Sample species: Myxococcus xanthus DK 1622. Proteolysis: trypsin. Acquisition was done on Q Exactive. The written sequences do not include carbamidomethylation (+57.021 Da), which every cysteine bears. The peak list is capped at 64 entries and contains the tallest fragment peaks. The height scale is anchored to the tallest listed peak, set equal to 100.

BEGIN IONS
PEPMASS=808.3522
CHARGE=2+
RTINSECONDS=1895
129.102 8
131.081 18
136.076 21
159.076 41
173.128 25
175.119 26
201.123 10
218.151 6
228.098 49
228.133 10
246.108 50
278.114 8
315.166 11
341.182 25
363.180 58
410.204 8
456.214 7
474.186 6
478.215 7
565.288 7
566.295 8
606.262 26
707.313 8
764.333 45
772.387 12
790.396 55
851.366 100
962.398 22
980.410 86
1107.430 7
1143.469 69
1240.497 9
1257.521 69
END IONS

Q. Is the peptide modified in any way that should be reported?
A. No.

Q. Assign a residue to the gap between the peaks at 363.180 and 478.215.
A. Gap of 115.035 observed, consistent with residue mass 115.027 for aspartate (D).

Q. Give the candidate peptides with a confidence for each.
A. SASLNYESGTGADGMR (prob. 0.99)

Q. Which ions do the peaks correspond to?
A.
175.119 → y1
363.180 → y3
478.215 → y4
606.262 → y6
707.313 → y7
764.333 → y8
851.366 → y9
980.410 → y10
1143.469 → y11
1257.521 → y12
159.076 → b2
246.108 → b3
962.398 → y10-H2O
1240.497 → y12-NH3
228.098 → b3-H2O
341.182 → b4-H2O
456.214 → b5-NH3
131.081 → a2
173.128 → internal-SL-CO
201.123 → internal-SL
228.133 → internal-LN
278.114 → internal-NY
315.166 → internal-SLN
136.076 → Imm-Y

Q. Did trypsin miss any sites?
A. It has none.